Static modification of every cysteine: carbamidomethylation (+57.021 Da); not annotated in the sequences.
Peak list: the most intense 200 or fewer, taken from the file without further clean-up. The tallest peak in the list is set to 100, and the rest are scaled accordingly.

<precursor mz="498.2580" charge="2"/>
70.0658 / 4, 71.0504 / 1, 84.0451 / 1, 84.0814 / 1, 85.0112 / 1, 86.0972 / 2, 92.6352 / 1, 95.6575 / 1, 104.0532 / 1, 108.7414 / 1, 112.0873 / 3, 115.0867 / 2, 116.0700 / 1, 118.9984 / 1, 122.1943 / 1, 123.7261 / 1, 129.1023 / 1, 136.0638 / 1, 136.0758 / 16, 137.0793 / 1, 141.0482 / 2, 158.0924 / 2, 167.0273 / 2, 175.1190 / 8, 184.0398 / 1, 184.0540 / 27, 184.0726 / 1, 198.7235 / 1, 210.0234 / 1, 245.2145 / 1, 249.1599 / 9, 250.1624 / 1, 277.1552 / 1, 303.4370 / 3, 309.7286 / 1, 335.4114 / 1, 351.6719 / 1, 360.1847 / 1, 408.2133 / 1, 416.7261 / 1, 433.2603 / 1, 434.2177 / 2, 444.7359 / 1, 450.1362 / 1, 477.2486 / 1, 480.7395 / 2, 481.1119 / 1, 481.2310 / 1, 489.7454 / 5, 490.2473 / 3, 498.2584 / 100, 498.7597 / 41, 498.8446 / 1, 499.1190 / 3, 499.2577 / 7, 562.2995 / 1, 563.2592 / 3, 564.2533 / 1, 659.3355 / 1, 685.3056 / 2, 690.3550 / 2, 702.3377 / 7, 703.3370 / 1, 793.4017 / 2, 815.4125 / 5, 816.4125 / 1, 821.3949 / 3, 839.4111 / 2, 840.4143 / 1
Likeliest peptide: YLREQMR - high, 99%
Elemental formula: C42H70N14O12S | Monoisotopic mass: 994.5018 Da | Error: -0.4 ppm | Matched intensity: 78% | Backbone bonds with an ion: 6 of 6 | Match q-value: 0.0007 | Source protein: Male-specific lethal 1 (Dvir\msl-1, B4LSK2) | Position in protein: 901-907 | Neutral mass: 994.501 Da | Residues whose order the peaks leave open: none
Peak assignments:
- Imm-E-18, 84.0451
- Imm-L/I, 86.0972
- Imm-M, 104.0532
- Imm-R-17, 112.0873
- Imm-Y, 136.0758
- Imm-Y+i, 137.0793
- y1-17, 158.0924
- y1, 175.1190
- a2, 249.1599
- a2+i, 250.1624
- b2, 277.1552
- y5-17^2, 351.6719
- y5^2, 360.1847
- y6-17^2, 408.2133
- y6^2, 416.7261
- b3, 433.2603
- y3, 434.2177
- precursor-17^2, 489.7454
- precursor-17^2+i, 490.2473
- precursor^2, 498.2584
- precursor^2+i, 498.7597
- precursor^2+2i, 499.2577
- b4, 562.2995
- y4, 563.2592
- b5, 690.3550
- y5-17, 702.3377
- y5-17+i, 703.3370
- a6, 793.4017
- y6-17, 815.4125
- y6-17+i, 816.4125
- b6, 821.3949

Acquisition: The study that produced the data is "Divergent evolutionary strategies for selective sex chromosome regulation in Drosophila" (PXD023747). The sample analysed here came from Drosophila virilis. Cleaved with trypsin. MS/MS on Q Exactive HF, fragmentation by HCD.